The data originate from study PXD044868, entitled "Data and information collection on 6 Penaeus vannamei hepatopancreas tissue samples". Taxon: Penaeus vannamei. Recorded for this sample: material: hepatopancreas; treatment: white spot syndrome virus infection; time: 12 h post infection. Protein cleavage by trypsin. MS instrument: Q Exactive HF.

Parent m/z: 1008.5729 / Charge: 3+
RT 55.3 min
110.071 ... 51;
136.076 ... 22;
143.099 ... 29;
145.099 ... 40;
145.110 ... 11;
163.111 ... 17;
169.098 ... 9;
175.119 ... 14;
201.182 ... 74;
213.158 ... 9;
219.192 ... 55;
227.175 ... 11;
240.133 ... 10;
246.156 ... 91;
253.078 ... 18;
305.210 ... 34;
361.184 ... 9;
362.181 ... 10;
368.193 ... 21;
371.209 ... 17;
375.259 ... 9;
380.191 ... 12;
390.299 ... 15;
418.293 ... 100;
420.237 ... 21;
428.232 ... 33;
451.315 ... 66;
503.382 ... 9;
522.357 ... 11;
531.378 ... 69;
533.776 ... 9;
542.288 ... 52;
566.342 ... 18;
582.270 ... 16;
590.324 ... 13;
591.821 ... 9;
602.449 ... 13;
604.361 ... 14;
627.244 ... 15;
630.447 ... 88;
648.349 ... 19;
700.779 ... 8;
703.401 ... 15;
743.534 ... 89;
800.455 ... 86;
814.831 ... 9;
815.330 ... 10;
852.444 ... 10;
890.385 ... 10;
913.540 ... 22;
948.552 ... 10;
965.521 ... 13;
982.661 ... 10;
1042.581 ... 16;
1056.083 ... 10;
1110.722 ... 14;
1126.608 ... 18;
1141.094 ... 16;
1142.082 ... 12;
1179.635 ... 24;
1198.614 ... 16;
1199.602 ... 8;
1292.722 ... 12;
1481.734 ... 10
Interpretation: (itraq8)-LLVIPAAQYTEEVLHELPHDK(itraq8) (0.99)
Modified residues: an iTRAQ 8-plex tag on the N-terminus and an iTRAQ 8-plex tag on K21 | Molecular formula: C125[13C]14H223N33[15N]2O39 | Calculated monoisotopic mass: 3022.6953 Da | Intensity explained: 55% | Cleavages seen: 14 of 20 | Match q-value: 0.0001 | Protein: Laminin subunit alpha (C7M84_002668, A0A423TQC0) | Residues: 1129-1149 | Organism: Penaeus vannamei | Precursor neutral mass: 3022.697 Da | Peptide ends: one end was not made by the enzyme | Residues whose order the peaks leave open: P5-A7, Y9-V13
Interpreted peaks:
* 418.293 = b1
* 743.534 = b4
* 630.447 = b3
* 800.455 = y4
* 531.378 = b2
* 451.315 = y1
* 110.071 = imm(H)
* 305.210 = intact tag
* 1179.635 = y7
* 136.076 = imm(Y)
* 913.540 = y5
* 368.193 = int(PAAQ)
* 566.342 = y2
* 1042.581 = y6
* 1141.094 = y17^2+
* 390.299 = a1
* 703.401 = y3
* 1110.722 = b8
* 602.449 = a3
* 590.324 = y7^2+
* 1292.722 = y8
* 380.191 = int(LHE)
* 1056.083 = b16^2+
* 982.661 = b7
* 240.133 = int(PAA)
* 362.181 = int(LHE-H2O)
* 503.382 = a2
* 169.098 = int(PA)
* 213.158 = int(LV)